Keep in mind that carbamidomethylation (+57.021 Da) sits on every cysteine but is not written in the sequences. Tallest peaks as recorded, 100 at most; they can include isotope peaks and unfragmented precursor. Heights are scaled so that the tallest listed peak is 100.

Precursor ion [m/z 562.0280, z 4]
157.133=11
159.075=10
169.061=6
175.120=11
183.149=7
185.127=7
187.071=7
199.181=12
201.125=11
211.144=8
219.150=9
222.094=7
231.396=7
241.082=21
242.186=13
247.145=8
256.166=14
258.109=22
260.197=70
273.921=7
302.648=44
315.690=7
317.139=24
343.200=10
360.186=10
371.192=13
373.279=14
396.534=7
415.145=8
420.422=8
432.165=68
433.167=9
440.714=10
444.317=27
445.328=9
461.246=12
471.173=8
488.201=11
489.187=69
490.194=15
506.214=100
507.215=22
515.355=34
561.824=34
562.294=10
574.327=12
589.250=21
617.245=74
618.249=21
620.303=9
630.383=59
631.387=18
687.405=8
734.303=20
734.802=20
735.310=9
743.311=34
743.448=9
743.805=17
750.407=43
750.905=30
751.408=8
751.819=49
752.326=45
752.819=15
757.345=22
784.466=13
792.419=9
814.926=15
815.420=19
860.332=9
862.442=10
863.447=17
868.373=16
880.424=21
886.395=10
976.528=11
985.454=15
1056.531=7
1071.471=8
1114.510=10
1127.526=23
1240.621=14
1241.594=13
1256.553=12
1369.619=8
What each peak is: {"157.13": "internal-AI-CO", "159.08": "b2^2", "169.06": "internal-EG-H2O", "185.13": "internal-AI", "187.07": "internal-EG", "242.19": "y2-H2O", "256.17": "internal-AAI", "258.11": "internal-QE", "260.20": "y2", "317.14": "b2", "371.19": "internal-IDAA", "373.28": "y3", "432.17": "b3", "433.17": "b3 13C", "444.32": "y4", "471.17": "b4-H2O", "489.19": "b4", "490.19": "b4 13C", "515.36": "y5", "589.25": "a5", "617.25": "b5", "618.25": "b5 13C", "630.38": "y6", "631.39": "y6 13C", "743.31": "b13-NH3^2", "743.81": "b13-NH3^2 13C", "750.41": "y14^2", "750.91": "y14^2 13C", "751.41": "y14^2 13C2", "751.82": "b13^2", "752.33": "b13^2 13C", "814.93": "y15^2", "860.33": "b8"}
Plausible peptides:
1) RCDGQEGGLREEDIDAAILK (confident, 99%)
Share of listed intensity explained: 53%; Bond coverage: 12 of 19; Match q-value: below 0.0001; Protein's organism: Echinococcus multilocularis; Measured neutral mass: 2244.083 Da

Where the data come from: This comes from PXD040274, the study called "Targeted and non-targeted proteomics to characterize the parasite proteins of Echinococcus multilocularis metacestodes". The analysed material came from Echinococcus multilocularis. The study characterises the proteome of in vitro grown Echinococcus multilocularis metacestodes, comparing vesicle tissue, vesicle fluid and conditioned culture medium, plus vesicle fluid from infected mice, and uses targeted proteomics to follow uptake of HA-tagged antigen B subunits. Cleaved with trypsin. Ion dissociation was performed by HCD.